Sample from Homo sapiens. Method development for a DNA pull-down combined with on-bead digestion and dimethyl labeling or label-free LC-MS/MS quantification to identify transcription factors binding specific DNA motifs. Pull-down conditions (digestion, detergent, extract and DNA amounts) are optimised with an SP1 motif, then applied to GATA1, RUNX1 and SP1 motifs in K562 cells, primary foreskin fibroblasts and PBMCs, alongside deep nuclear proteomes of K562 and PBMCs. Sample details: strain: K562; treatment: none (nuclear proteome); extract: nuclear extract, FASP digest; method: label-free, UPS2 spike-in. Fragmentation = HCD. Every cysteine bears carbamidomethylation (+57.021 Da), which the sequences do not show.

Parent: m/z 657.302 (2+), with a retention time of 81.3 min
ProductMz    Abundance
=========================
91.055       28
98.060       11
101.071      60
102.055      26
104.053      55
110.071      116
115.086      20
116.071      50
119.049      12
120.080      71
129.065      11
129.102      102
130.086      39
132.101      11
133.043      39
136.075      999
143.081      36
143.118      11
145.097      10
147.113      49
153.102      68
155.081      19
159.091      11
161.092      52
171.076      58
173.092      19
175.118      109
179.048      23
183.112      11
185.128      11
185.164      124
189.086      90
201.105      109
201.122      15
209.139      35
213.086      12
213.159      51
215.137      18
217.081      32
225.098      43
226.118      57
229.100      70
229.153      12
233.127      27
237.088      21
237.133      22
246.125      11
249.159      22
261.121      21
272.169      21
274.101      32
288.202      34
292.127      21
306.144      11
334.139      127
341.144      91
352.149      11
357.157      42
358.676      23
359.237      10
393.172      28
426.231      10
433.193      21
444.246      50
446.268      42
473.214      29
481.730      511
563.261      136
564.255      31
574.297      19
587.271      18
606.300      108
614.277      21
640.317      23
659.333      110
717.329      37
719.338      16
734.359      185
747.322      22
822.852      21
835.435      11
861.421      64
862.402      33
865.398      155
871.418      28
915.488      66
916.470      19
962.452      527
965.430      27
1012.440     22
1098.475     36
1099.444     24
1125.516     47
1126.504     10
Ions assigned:
y1+ +R	175.118
y2+ +L	288.202
y3+ +A	359.237
y4+ +S	446.268
y5+ +C	606.300
y6+ +Q	734.359
y7+ +M	865.398
y8+ +P	962.452
y8++	481.730
y9+ +Y	1125.516
y9++	563.261
b2+ +ST	189.086
b3+ +Y	352.149
y6-NH3+	717.329
y6-H2O++	358.676
y8-NH3++	473.214
b2-H2O+	171.076
b3-H2O+	334.139
a2+	161.092
int AL	185.128
int PM-CO	201.105
int PM	229.100
int YP-CO	233.127
int YP	261.121
int PMQ	357.157
imm. Q	101.071
imm. M	104.053
imm. C(cam)	133.043
imm. Y	136.075
Suggested sequence: STYPMQCSALR
Estimated confidence: near certain
Could also be: none close
PTMs: only the fixed ones; Monoisotopic mass: 1312.5904 Da; Neutral mass: 1312.589 Da; Order not shown by the fragments: S1-T2